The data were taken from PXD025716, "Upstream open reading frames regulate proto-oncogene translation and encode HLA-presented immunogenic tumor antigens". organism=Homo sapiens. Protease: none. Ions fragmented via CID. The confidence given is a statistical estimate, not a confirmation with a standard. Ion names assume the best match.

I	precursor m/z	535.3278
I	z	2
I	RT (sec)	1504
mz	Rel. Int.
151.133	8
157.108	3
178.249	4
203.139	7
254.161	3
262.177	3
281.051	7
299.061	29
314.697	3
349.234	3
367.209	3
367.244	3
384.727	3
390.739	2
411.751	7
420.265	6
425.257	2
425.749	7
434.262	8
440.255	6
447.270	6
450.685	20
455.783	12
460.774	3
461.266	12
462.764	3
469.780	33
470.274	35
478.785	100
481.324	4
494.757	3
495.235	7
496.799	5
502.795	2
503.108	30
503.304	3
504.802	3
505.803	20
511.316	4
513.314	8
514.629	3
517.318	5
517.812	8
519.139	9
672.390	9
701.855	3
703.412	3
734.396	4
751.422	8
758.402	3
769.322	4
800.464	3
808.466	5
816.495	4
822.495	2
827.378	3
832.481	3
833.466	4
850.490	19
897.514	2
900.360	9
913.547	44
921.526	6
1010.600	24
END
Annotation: 203.139 -> y2 +AL, 703.412 -> y7, 816.495 -> y8 +L, 913.547 -> y9 +P, 254.161 -> b2 +RP, 367.244 -> b3 +L, 384.727 -> b7²⁺, 434.262 -> b8²⁺ +V, 469.780 -> b9²⁺ +A, 349.234 -> b3-H2O, 751.422 -> b7-NH3, 850.490 -> b8-NH3, 425.257 -> b8-H2O²⁺, 425.749 -> b8-NH3²⁺, 921.526 -> b9-NH3, 460.774 -> b9-H2O²⁺, 461.266 -> b9-NH3²⁺
Candidate: RPLRSTGVAL - fairly confident, 90%
Modified residues: none; Cleavages seen: 6 of 9